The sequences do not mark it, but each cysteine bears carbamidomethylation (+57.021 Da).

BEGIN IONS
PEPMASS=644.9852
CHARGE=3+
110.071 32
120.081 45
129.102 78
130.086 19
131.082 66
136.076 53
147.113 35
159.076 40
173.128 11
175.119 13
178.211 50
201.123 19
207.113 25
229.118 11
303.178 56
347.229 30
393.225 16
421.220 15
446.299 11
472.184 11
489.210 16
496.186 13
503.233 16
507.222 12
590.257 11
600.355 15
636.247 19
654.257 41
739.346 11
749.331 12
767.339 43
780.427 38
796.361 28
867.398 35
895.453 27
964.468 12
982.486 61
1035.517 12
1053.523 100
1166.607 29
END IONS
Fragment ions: 129.102 is y1-H2O | 130.086 is y1-NH3 | 131.082 is a2 | 136.076 is Y immonium | 147.113 is y1 | 159.076 is b2 | 173.128 is int. VT-CO | 201.123 is int. VT | 347.229 is y3 | 446.299 is y4 | 489.210 is b6-H2O | 507.222 is b6 | 590.257 is b7-CH4SO | 636.247 is b7-H2O | 654.257 is b7 | 739.346 is a8 | 749.331 is b8-H2O | 767.339 is b8 | 780.427 is y7 | 895.453 is y8 | 964.468 is y9-H2O | 982.486 is y9 | 1035.517 is y10-H2O | 1053.523 is y10 | 1166.607 is y11
Putative peptide: SAGGYAM(+15.99)ILASDGNYVTVK - very high
Modified residues: oxidation on M7
Formula: C84H133N21O29S
Matched intensity: 68%
Bonds covered: 11 of 18

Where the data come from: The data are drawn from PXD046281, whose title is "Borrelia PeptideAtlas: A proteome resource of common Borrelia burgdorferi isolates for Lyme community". This one is from Borreliella burgdorferi. Sample conditions: run type: fraction series; strain: B31-5A4; extract: total proteome, high pH reversed-phase fractionation; fraction: fraction 6.